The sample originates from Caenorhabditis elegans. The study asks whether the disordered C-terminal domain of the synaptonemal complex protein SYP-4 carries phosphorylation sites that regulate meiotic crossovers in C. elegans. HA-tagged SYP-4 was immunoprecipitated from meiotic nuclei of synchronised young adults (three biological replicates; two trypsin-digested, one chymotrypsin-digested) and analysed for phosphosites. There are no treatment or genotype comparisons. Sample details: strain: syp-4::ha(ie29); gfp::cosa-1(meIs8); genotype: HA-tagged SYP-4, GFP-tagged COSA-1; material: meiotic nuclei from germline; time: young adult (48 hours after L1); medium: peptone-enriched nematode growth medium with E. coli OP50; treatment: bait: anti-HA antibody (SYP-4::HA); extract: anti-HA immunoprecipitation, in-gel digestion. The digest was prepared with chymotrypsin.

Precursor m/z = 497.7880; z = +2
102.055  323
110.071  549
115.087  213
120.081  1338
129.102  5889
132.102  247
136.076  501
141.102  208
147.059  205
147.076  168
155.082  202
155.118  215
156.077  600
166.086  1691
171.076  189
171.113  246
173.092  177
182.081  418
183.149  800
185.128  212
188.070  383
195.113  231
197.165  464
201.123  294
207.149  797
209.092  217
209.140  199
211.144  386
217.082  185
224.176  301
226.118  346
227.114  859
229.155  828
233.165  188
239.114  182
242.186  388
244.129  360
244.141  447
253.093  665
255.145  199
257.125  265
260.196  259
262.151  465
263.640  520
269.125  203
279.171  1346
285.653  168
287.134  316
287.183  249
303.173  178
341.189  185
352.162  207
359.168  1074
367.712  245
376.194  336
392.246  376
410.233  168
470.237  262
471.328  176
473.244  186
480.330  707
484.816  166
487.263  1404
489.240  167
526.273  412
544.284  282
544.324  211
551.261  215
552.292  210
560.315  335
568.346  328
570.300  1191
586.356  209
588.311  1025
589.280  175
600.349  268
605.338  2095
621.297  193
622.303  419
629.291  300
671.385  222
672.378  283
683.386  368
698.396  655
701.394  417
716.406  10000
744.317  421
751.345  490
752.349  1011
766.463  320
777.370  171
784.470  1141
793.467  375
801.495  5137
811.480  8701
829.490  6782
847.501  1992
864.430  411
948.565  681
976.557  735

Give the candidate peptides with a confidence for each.
SRDKTKLF
ID confidence: confident, 99%

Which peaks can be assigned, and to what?
120.08	immonium F
166.09	y1+
227.11	b2-NH3+
242.19	int(KL)
244.13	int(DK)
244.14	b2+
279.17	y2+
285.65	b5-H2O++
359.17	b3+
367.71	y6-NH3++
470.24	b4-NH3+
471.33	int(KTKL)
487.26	b4+
560.32	a5+
570.30	b5-H2O+
588.31	b5+
698.40	b6-H2O+
716.41	b6+
801.50	a7+
811.48	b7-H2O+
829.49	b7+

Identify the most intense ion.
m/z 716.406 is due to b6+, that is, the first 6 residues (SRDKTK), charge 1+.

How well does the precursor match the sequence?
The calculated m/z comes out at 497.7876, for an error of +0.7 ppm.

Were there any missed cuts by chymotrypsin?
1: after L7.

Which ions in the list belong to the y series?
y1 and y2.